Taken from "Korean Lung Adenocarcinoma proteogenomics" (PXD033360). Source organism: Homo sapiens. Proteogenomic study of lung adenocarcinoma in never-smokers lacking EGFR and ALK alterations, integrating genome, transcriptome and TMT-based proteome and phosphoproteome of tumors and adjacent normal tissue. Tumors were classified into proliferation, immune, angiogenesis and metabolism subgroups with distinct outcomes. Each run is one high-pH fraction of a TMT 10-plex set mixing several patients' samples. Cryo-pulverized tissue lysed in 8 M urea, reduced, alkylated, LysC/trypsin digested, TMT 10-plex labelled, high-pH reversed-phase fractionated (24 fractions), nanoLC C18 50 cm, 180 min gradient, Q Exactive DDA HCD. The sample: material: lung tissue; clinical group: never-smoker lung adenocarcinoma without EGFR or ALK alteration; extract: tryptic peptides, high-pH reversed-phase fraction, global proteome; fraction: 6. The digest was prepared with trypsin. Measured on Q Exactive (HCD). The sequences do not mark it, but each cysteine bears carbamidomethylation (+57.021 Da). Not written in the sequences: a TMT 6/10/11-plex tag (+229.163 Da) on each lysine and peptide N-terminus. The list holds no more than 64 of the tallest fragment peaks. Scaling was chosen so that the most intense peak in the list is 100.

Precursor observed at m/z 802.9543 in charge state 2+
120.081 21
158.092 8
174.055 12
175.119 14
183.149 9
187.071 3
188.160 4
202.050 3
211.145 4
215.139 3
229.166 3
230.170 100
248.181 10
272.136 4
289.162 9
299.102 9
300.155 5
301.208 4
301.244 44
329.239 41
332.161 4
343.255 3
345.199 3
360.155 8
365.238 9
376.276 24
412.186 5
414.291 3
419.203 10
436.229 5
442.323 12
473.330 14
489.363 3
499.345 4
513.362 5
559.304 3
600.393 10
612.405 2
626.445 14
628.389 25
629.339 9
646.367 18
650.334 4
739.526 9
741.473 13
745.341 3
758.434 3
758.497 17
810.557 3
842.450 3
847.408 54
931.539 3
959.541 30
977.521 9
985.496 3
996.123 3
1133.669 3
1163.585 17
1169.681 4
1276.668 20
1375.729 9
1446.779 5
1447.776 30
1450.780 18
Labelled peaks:
m/z 175.119: y1 +R
m/z 289.162: y3 +GG
m/z 436.229: y4 +F
m/z 646.367: y6 +PL
m/z 977.521: y8 +LW(+31.99)
m/z 1163.585: y10 +GE
m/z 1276.668: y11 +L
m/z 329.239: b1 +V
m/z 442.323: b2 +L
m/z 499.345: b3 +G
m/z 628.389: b4 +E
m/z 741.473: b5 +L
m/z 959.541: b6 +W(+31.99)
m/z 1169.681: b8 +PL
m/z 158.092: y1-17
m/z 272.136: y3-17
m/z 419.203: y4-17
m/z 629.339: y6-17
m/z 847.408: y7-17
m/z 301.244: a1
m/z 600.393: a4
m/z 931.539: a6
m/z 183.149: PL-28 internal
m/z 187.071: GE internal
m/z 211.145: PL internal
m/z 300.155: LGE internal
m/z 332.161: LW(+31.99) internal
m/z 120.081: imm F
m/z 230.170: whole tag
Candidate: VLGELW(+31.99)PLFGGR, 90%
PTMs: dioxidation on W6; Precursor mass error: +1.0 ppm; Bond coverage: 9 of 11; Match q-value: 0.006; Organism: Homo sapiens; Order not fixed by the main ion series: P7-L8